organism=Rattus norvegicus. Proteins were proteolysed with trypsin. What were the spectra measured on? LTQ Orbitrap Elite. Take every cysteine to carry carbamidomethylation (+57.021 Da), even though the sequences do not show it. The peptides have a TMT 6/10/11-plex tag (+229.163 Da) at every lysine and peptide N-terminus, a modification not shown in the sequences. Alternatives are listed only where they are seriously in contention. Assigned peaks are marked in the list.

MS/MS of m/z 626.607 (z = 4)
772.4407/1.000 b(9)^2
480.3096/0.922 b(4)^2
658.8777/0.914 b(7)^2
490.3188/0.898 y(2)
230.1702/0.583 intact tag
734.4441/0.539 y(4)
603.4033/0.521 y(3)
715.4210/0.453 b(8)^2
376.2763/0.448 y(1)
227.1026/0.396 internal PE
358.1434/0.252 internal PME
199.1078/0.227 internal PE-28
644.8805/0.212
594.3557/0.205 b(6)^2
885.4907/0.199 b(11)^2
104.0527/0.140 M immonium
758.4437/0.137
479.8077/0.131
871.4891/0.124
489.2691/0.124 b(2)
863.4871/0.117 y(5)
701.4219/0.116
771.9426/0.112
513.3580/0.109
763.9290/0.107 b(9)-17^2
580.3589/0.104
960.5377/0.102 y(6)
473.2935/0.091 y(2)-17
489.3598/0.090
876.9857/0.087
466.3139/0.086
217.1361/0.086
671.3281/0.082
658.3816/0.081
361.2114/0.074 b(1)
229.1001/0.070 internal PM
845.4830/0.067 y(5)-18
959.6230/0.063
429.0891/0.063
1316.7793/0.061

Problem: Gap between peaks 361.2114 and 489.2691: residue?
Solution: Gap 128.0577: glutamine (Q), residue mass 128.0586.

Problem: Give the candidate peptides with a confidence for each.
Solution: MQLKPMEINPEMLNK - 0.99

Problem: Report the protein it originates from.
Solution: Ubiquitin carboxyl-terminal hydrolase isozyme L1 (Uchl1, Q00981), residues 1 to 15.